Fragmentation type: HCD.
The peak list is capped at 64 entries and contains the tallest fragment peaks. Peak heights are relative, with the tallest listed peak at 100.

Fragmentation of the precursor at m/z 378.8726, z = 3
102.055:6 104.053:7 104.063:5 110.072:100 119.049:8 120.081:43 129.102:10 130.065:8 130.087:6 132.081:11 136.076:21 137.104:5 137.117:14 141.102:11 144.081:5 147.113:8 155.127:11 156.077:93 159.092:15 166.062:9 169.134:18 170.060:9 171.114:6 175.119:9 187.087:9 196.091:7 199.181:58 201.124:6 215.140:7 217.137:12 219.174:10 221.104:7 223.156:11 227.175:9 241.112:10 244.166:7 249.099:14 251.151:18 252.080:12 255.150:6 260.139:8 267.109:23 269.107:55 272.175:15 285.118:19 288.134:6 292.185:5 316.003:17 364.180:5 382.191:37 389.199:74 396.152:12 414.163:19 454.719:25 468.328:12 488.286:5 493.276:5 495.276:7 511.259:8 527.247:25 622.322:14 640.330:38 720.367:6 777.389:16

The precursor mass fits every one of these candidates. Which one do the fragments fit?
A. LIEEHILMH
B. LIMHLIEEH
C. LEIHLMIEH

Answer: B, LIMHLIEEH. A count of matched b and y ions gives 5 for A, 11 for B and 4 for C.

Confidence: 99%
Peak labels: 110.072 -> Imm-H, 156.077 -> y1, 389.199 -> y6++, 199.181 -> a2, 269.107 -> int MH, 640.330 -> y5, 382.191 -> int IMH, 454.719 -> y7++, 527.247 -> y4, 267.109 -> y2-H2O, 414.163 -> y3, 285.118 -> y2, 251.151 -> int HL, 777.389 -> y6, 622.322 -> y5-H2O, 396.152 -> y3-H2O, 223.156 -> int HL-CO, 241.112 -> int MH-CO, 227.175 -> b2, 511.259 -> y8++, 495.276 -> b4, 104.053 -> Imm-M, 102.055 -> Imm-E, 493.276 -> int HLIE